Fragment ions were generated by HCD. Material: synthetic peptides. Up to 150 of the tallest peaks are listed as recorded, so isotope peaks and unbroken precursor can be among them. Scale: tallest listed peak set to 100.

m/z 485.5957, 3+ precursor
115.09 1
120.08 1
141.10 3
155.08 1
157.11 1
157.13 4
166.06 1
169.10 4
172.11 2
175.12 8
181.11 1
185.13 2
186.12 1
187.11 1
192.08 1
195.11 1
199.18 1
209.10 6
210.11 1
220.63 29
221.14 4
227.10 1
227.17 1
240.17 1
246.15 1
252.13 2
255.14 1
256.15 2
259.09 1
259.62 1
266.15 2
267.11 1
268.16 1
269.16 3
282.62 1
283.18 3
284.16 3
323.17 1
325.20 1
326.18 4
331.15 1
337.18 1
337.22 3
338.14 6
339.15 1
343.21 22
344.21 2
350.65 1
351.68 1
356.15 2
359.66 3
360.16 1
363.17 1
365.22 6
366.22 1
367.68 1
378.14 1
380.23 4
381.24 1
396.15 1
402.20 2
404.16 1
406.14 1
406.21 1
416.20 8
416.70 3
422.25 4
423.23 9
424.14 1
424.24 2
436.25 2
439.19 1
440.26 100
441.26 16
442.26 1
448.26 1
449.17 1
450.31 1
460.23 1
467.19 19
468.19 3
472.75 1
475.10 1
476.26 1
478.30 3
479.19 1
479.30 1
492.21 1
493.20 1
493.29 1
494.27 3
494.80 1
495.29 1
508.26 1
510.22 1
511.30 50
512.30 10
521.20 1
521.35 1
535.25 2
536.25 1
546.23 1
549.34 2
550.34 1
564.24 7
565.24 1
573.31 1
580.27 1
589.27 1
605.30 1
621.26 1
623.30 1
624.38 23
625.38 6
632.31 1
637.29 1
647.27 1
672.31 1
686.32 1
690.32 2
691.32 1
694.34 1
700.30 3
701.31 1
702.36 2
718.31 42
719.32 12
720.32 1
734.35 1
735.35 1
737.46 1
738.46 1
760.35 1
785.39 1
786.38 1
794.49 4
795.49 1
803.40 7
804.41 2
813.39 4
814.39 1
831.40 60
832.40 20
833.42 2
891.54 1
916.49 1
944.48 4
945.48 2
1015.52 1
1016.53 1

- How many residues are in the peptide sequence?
  A total of 14 residues.

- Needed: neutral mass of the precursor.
  First m/z − 1.00728, then × 3: 1453.765 Da.

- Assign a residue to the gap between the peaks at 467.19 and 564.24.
  The gap comes to 97.05. The residue that fits is proline (P), residue mass 97.05.

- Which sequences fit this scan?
  * AHEEPPGLLAPPAR [very high]

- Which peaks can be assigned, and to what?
  int. AP-CO = 141.10; int. PG = 155.08; y1-H2O+ = 157.11; int. LA-CO = 157.13; int. AP = 169.10; y3++ = 172.11; y1+ = 175.12; a2+ = 181.11; int. LA = 185.13; int. PP = 195.11; int. LL-CO = 199.18; b2+ = 209.10; b2+ isotope = 210.11; y4++ = 220.63; y4++ isotope = 221.14; int. EP = 227.10; int. LL = 227.17; y2+ = 246.15; int. PPG = 252.13; y5++ = 256.15; int. EE = 259.09; int. APP = 266.15; int. HE = 267.11; int. PGL = 268.16; b5++ = 282.62; y3-H2O+ = 325.20; y3-NH3+ = 326.18; b6++ = 331.15; b3+ = 338.14; b3+ isotope = 339.15; y3+ = 343.21; y3+ isotope = 344.21; b7-H2O++ = 350.65; int. EEP = 356.15; b7++ = 359.66; b7++ isotope = 360.16; int. PPGL = 365.22; int. PPGL isotope = 366.22; int. HEE-H2O = 378.14; int. HEE = 396.15; b8++ = 416.20; b8++ isotope = 416.70; y4-H2O+ = 422.25; y4-NH3+ = 423.23; y4-NH3+ isotope = 424.24; a4+ = 439.19; y4+ = 440.26; y4+ isotope = 441.26; y4+ 2nd isotope = 442.26; b4-H2O+ = 449.17; b4+ = 467.19; b4+ isotope = 468.19; b9++ = 472.75; int. PPGLL = 478.30; int. PPGLL isotope = 479.30; int. HEEP = 493.20; y5-NH3+ = 494.27; y10++ = 494.80; b10++ = 508.26; y5+ = 511.30; y5+ isotope = 512.30; b5-H2O+ = 546.23; int. PPGLLA = 549.34; int. PPGLLA isotope = 550.34; b5+ = 564.24; b5+ isotope = 565.24; y6+ = 624.38; y6+ isotope = 625.38; a7+ = 690.32; a7+ isotope = 691.32; b7-H2O+ = 700.30; b7-H2O+ isotope = 701.31; b7+ = 718.31; b7+ isotope = 719.32; b7+ 2nd isotope = 720.32; y7+ = 737.46; y7+ isotope = 738.46; y8+ = 794.49; y8+ isotope = 795.49; a8+ = 803.40; a8+ isotope = 804.41; b8-H2O+ = 813.39; b8-H2O+ isotope = 814.39; b8+ = 831.40; b8+ isotope = 832.40; y9+ = 891.54; b9+ = 944.48; b9+ isotope = 945.48; b10+ = 1015.52; b10+ isotope = 1016.53

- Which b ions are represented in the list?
  b2, b3, b4, b5, b6, b7, b8, b9 and b10.

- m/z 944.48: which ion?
  The peak at m/z 944.48 belongs to b9+, i.e. the first 9 residues (AHEEPPGLL), charge 1+.

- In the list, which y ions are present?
  y1, y2, y3, y4, y5, y6, y7, y8, y9 and y10.

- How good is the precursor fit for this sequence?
  m/z calculated: 485.5965. Resulting error: -1.7 ppm.